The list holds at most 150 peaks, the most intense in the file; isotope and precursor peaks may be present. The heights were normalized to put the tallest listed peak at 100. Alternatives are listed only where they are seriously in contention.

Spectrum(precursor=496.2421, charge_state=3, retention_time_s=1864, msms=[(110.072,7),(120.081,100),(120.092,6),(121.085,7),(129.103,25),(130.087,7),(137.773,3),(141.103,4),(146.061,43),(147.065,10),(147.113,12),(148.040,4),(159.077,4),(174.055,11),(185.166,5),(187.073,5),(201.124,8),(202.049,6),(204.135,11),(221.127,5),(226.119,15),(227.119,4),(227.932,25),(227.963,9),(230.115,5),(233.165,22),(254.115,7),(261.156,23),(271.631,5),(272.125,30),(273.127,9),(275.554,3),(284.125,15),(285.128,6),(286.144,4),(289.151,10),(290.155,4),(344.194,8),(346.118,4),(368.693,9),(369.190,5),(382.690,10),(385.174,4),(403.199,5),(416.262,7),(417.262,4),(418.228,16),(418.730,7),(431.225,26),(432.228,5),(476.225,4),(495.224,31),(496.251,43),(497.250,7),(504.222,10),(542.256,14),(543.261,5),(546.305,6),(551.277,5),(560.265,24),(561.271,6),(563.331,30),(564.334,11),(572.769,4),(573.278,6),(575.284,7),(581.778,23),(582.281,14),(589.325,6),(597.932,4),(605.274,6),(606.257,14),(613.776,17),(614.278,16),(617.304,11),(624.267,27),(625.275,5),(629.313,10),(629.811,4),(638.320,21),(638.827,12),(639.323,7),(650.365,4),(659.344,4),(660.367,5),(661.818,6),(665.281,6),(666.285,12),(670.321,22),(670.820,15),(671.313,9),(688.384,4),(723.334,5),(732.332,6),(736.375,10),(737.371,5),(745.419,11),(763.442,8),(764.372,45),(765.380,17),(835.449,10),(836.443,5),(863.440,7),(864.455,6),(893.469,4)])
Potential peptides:
* FLREW[+31.9898]VESM[+15.9949]GGK (prob. 90%)
Elemental formula: C65H99N17O21S
Theoretical neutral mass: 1485.6922 Da
Matched intensity: 47%
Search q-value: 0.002
Order not shown by the fragments: R3-E4, E7-M9
Peak annotations: 120.08: immonium F, 764.37: b5, 624.27: y6, 431.23: y5-CH4SO, 129.10: y1-H2O, 560.27: y6-CH4SO, 261.16: b2, 233.17: a2, 670.32: y11++, 638.32: y11-CH4SO++, 765.38: b5 isotope, 613.78: b9++, 614.28: b9++ isotope, 670.82: y11++ isotope, 606.26: y6-H2O, 147.11: y1, 638.83: y11-CH4SO++ isotope, 204.14: y2, 617.30: int LREW[+31.9898], 835.45: a6, 504.22: int REW[+31.9898], 736.38: a5, 382.69: b5++, 344.19: y4-CH4SO, 863.44: b6, 130.09: y1-NH3, 639.32: y11-CH4SO++ 2nd isotope, 121.09: immonium F isotope, 605.27: b9-NH3++, 546.31: b4, 561.27: y6-CH4SO isotope, 625.28: y6 isotope, 432.23: y5-CH4SO isotope, 723.33: y7

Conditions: Species in the dataset: Mus musculus and Heterocephalus glaber. Protease for the digest: trypsin. Instrument = Orbitrap Exploris 480; fragmentation = HCD.